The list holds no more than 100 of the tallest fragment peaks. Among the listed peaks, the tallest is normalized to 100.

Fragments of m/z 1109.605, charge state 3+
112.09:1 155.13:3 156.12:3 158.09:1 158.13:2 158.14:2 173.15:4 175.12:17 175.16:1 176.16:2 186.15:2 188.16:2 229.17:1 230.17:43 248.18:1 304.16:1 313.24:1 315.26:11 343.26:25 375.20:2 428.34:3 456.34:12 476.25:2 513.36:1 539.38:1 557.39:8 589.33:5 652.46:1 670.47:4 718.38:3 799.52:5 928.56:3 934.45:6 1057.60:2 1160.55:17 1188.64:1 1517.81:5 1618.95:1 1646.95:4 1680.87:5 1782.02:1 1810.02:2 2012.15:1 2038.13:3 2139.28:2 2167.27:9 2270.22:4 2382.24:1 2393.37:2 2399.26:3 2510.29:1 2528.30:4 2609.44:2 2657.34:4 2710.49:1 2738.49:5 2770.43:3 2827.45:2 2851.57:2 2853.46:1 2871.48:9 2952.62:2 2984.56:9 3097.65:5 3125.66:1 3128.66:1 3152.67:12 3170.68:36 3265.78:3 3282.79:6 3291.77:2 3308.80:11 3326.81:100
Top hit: (tmt)-LITLEEEMTK(tmt)YK(tmt)PESEELTAER, high, 99%
Modifications: a TMT 6/10/11-plex tag on the N-terminus, a TMT 6/10/11-plex tag on K10 and a TMT 6/10/11-plex tag on K12; Calculated mass: 3325.7936 Da; Species: Homo sapiens; Order not shown by the fragments: P13-E14, S15-E16
Annotation: 112.09 -> imm R-NH3 | 158.09 -> y1-NH3 | 175.12 -> y1 | 230.17 -> intact tag | 304.16 -> y2 | 315.26 -> a1 | 343.26 -> b1 | 375.20 -> y3 | 428.34 -> a2 | 456.34 -> b2 | 476.25 -> y4 | 539.38 -> b3-H2O | 557.39 -> b3 | 589.33 -> y5 | 652.46 -> b4-H2O | 670.47 -> b4 | 718.38 -> y6 | 799.52 -> b5 | 928.56 -> b6 | 934.45 -> y8 | 1057.60 -> b7 | 1160.55 -> y10 | 1188.64 -> b8 | 1517.81 -> y11 | 1618.95 -> a10 | 1646.95 -> b10 | 1680.87 -> y12 | 1782.02 -> a11 | 1810.02 -> b11 | 2038.13 -> y13 | 2139.28 -> a12 | 2167.27 -> b12 | 2270.22 -> y15 | 2382.24 -> y16-NH3 | 2393.37 -> b14 | 2399.26 -> y16 | 2510.29 -> y17-H2O | 2528.30 -> y17 | 2609.44 -> b16 | 2657.34 -> y18 | 2710.49 -> a17 | 2738.49 -> b17 | 2770.43 -> y19 | 2851.57 -> b18 | 2853.46 -> y20-H2O | 2871.48 -> y20 | 2952.62 -> b19 | 2984.56 -> y21 | 3152.67 -> b21 | 3326.81 -> p

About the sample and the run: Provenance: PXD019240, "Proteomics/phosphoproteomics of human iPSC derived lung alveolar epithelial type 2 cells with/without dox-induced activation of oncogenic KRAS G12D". This sample is of Homo sapiens origin. Human iPSC-derived alveolar epithelial type 2 cells (iAEC2s) engineered with a doxycycline-inducible oncogenic KRAS G12D cassette were used to model the earliest events of lung adenocarcinoma initiation. Dox-exposed and vehicle-exposed cells were compared by TMT-labelled deep proteomics and phosphoproteomics; all eight samples were pooled in one TMT set, so every run holds both conditions. Sample details: strain: iPSC line with NKX2-1 GFP and SFTPC tdTomato reporters; material: iPSC-derived alveolar epithelial type 2 cells; genotype: doxycycline-inducible KRAS G12D in AAVS1; extract: whole proteome; tmt mix: doxycycline vs vehicle. The sample was digested using trypsin. Instrument of acquisition: Q Exactive HF-X. The software merged each recognised isotope cluster into one peak at charge 1.